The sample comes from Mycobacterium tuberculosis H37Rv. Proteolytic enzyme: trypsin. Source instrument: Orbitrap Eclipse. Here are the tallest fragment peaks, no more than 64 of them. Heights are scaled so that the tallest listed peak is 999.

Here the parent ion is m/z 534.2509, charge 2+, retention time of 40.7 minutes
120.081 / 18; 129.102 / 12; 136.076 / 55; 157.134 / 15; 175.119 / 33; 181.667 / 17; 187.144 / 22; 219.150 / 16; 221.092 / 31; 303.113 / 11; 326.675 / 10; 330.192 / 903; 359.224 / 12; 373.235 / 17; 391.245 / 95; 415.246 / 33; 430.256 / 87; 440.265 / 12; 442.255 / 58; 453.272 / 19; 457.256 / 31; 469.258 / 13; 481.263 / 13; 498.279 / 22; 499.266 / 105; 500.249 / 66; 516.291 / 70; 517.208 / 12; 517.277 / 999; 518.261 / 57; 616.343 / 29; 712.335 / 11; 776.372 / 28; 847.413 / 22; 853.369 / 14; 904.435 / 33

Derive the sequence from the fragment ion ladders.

A neutral mass of 1066.487 Da follows from the precursor at m/z 534.2509 with charge 2+.

y fragments, read from the C-terminus, starting with one water and one proton (19.018):
y1 175.119: +156.101 = R
y ion 517.277: +342.158 = an open gap
y ion 616.343: +99.066 = V
y ion 776.372: +160.029 = C(+57.02)
y ion 847.413: +71.041 = A
y ion 904.435: +57.022 = G
End of the y ladder to MH+: 163.06 = Y

These singly charged ions give only part of the sequence: YGAC[+57.0215]V[342.158]R.

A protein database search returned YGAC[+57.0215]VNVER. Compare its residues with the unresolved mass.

NVE weighs 342.154, for the gap of 342.158.
Total: 1066.487 Da calculated, 1066.487 Da from the precursor.

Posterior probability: 0.99
Marked peaks:
y4 517.277
y4-H2O 499.266
y4-NH3 500.249
imm(Y) 136.076
y1 175.119
y8 904.435
b2 221.092
y5 616.343
y6 776.372
y7 847.413